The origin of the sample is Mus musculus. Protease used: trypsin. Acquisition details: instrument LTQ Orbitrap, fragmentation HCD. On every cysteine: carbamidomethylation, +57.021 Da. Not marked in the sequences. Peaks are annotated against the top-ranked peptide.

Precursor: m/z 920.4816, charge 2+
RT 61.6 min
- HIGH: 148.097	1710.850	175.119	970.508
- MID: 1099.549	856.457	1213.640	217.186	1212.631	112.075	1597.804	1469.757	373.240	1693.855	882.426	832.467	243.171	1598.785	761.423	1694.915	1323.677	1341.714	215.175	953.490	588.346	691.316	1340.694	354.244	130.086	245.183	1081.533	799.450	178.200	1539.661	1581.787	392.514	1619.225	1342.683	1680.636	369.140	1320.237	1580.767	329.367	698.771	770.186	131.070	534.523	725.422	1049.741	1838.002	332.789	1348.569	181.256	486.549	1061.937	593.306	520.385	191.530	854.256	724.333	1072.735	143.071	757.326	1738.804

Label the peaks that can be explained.
130.086: b1
175.119: y1
215.175: a2
243.171: b2
588.346: y5
799.450: y7
856.457: y8
953.490: y9-NH3
970.508: y9
1081.533: y10-H2O
1099.549: y10
1212.631: y11
1213.640: y11 isotope
1323.677: y12-NH3
1340.694: y12
1580.767: y14-NH3
1597.804: y14
1693.855: y15-NH3

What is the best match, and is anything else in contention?
- (me2)-TLQEQLENGPNTQLAR (fairly high)

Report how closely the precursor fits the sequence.
The calculated m/z comes out at 920.4816, for an error of 0.0 ppm.

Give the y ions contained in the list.
y1, y5, y7, y8, y9, y10, y11, y12 and y14.